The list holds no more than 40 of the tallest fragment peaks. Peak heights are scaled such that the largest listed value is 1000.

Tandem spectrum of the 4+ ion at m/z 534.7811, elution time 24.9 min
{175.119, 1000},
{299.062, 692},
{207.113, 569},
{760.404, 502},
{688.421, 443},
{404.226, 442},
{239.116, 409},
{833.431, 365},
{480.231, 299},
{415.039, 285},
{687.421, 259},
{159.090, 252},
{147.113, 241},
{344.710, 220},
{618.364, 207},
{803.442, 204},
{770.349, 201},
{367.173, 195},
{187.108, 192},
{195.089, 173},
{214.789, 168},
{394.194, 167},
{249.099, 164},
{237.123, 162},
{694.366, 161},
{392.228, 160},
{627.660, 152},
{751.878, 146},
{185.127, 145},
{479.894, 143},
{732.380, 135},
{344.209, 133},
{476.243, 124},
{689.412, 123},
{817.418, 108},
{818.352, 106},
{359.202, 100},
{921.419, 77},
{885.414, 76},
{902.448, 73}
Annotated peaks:
175.119: y1
404.226: y4
618.364: y6
760.404: y13^2
239.116: b2
367.173: b3
Candidate peptides:
  THQHIPYRENKNLTGTAR (very likely)
Mods: none
Chemical formula: C91H146N32O28
Precursor mass error: -1.5 ppm
Cleavages seen: 6 of 17
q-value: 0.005
Observed mass: 2135.095 Da

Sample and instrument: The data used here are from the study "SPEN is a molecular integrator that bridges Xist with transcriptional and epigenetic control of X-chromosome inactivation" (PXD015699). The sample material stems from Mus musculus. Sample conditions: material: nuclear extract; extract: GFP-trap immunoprecipitate. Digestion protease: trypsin. Acquired on Q Exactive HF-X with HCD.